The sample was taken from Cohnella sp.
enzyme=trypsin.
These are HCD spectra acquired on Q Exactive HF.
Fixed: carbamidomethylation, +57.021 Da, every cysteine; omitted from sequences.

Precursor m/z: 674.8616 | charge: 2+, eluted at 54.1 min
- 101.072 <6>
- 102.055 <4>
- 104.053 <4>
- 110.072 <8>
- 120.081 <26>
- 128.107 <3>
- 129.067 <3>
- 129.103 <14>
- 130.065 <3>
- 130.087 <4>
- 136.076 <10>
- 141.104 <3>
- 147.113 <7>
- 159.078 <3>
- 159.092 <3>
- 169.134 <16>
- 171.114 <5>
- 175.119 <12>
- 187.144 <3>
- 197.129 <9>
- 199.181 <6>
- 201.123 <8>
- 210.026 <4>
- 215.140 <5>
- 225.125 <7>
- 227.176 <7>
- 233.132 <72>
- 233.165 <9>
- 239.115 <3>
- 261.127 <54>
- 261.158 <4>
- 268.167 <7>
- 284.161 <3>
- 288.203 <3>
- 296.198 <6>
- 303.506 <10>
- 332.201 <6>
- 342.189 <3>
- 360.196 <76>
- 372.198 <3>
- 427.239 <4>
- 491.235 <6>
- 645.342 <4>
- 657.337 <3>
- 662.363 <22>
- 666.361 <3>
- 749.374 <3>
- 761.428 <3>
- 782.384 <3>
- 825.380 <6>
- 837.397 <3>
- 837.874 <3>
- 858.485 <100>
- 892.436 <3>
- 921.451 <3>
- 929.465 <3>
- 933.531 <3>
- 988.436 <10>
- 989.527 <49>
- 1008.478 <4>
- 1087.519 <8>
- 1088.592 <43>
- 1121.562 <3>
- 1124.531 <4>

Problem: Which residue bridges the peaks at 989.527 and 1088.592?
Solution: The step is 99.065; valine (V) has residue mass 99.068 and matches it.

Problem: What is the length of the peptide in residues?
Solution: A total of 11 residues.

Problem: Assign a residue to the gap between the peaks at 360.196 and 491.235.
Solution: Gap of 131.039 observed, consistent with residue mass 131.040 for methionine (M).

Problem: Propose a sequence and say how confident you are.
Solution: M(+15.99)IVMPVPYNLR (confidence 99%)

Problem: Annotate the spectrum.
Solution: 104.053 = Imm-M; 136.076 = Imm-Y; 175.119 = y1; 197.129 = b2-CH4SO; 233.132 = a2; 261.127 = b2; 288.203 = y2; 296.198 = b3-CH4SO; 332.201 = a3; 342.189 = b3-H2O; 360.196 = b3; 427.239 = b4-CH4SO; 491.235 = b4; 645.342 = y5-NH3; 662.363 = y5; 761.428 = y6; 858.485 = y7; 929.465 = b8-H2O; 989.527 = y8; 1088.592 = y9

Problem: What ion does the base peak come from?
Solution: Ion: y7. m/z: 858.485. Corresponds to the last 7 residues (PVPYNLR), charge 1+.

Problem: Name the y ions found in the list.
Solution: y1, y2, y5, y6, y7, y8 and y9.

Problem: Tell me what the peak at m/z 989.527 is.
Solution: m/z 989.527 = y8; the last 8 residues (MPVPYNLR), charge 1+.